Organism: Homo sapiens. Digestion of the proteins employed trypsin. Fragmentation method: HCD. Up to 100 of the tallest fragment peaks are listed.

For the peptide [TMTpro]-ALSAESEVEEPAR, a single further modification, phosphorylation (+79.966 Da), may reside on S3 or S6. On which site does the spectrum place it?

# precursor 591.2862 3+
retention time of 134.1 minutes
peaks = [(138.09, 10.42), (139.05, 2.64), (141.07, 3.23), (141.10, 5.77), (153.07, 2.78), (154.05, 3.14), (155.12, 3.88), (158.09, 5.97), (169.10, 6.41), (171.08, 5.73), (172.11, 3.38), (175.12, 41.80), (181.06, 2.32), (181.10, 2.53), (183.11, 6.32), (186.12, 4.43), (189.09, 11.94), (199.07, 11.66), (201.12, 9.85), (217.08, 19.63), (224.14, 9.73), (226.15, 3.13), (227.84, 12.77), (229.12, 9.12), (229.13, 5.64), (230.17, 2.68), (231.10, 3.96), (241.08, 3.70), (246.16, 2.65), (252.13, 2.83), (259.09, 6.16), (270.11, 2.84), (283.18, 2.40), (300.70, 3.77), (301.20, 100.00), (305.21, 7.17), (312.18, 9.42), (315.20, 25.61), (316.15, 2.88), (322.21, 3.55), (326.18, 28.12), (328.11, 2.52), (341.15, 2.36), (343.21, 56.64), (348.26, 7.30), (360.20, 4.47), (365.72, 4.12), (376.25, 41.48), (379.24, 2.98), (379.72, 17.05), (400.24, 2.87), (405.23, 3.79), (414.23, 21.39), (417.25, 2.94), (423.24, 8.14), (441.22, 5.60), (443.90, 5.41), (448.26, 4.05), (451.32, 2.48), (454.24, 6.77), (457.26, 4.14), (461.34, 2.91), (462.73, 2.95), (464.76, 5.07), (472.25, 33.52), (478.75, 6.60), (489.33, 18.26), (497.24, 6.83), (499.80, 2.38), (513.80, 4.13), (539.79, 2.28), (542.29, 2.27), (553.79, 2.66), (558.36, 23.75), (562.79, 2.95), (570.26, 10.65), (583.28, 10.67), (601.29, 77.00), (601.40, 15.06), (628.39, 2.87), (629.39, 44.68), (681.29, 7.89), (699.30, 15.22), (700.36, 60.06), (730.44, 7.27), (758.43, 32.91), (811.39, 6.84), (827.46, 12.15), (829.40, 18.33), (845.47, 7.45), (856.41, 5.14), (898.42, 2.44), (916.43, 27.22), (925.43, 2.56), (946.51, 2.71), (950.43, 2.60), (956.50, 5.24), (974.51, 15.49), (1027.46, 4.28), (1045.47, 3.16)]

The ions b5 at 856.41, y8 at 916.43 and y9 at 1045.47 fit S3 and not S6. The modification sits at S3, so the peptide is [TMTpro]-ALS[Phospho]AESEVEEPAR.

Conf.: 99%
Peak annotations:
internal PA-CO: 141.10
y1-NH3: 158.09
internal PA: 169.10
y3++: 172.11
y1: 175.12
internal ES-CO: 189.09
internal ES-H2O: 199.07
internal EV-CO: 201.12
internal ES: 217.08
internal EV: 229.12
y2-NH3: 229.13
internal EE-CO: 231.10
internal EE-H2O: 241.08
y2: 246.16
internal EE: 259.09
tag ion: 305.21
internal SEV: 316.15
y3-NH3: 326.18
y3: 343.21
a1: 348.26
b1: 376.25
y4-H2O: 454.24
a2: 461.34
y4: 472.25
b2: 489.33
b3-H3PO4: 558.36
y5-H2O: 583.28
y5: 601.29
b4-H3PO4: 629.39
y6: 700.36
b5-H3PO4: 758.43
y7-H2O: 811.39
y7: 829.40
b6-H3PO4: 845.47
b5: 856.41
y8-H2O: 898.42
y8: 916.43
b6-H2O: 925.43
b7-H3PO4: 974.51
y9-H2O: 1027.46
y9: 1045.47